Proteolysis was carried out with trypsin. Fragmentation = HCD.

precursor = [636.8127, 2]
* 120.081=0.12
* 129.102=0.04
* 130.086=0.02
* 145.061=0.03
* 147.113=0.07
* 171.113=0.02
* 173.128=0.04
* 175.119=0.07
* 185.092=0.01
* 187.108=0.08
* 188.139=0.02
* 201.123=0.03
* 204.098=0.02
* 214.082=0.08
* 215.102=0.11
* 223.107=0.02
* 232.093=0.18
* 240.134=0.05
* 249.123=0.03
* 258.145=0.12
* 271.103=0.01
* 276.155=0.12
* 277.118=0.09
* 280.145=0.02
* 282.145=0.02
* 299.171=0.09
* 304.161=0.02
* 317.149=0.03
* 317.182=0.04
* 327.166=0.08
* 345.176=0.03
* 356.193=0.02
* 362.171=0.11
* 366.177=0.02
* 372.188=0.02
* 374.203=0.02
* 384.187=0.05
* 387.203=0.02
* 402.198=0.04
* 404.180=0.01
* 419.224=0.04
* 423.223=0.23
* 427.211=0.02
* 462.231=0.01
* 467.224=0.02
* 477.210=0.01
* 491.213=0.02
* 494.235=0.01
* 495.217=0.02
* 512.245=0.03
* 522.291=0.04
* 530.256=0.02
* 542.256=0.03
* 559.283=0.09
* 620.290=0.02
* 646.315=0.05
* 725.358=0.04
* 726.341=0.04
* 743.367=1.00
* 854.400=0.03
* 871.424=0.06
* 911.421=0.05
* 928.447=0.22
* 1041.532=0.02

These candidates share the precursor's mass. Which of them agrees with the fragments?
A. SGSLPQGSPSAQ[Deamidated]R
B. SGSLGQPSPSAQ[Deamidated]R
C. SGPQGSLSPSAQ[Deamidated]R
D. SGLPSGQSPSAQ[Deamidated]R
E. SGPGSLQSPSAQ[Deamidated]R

Choice B, SGSLGQPSPSAQ[Deamidated]R. Counting the matched b and y ions gives 10 for A, 15 for B, 6 for C, 7 for D and 6 for E.

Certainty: near certain
Peak annotations: 145.061 b2; 171.113 LG internal; 173.128 SL-CO internal; 175.119 y1; 185.092 PS internal; 201.123 SL internal; 204.098 a3; 214.082 b3-H2O; 232.093 b3; 240.134 GSL-H2O internal; 258.145 GSL internal; 282.145 PSP internal; 299.171 LGQ internal; 304.161 y2; 317.182 a4; 327.166 b4-H2O; 345.176 b4; 372.188 y7²⁺; 374.203 a5; 384.187 b5-H2O; 402.198 b5; 427.211 y8-H2O²⁺; 462.231 y4; 512.245 b6-H2O; 530.256 b6; 542.256 y5-NH3; 559.283 y5; 646.315 y6; 725.358 y7-H2O; 726.341 y7-NH3; 743.367 y7; 854.400 y8-NH3; 871.424 y8; 911.421 y9-NH3; 928.447 y9; 1041.532 y10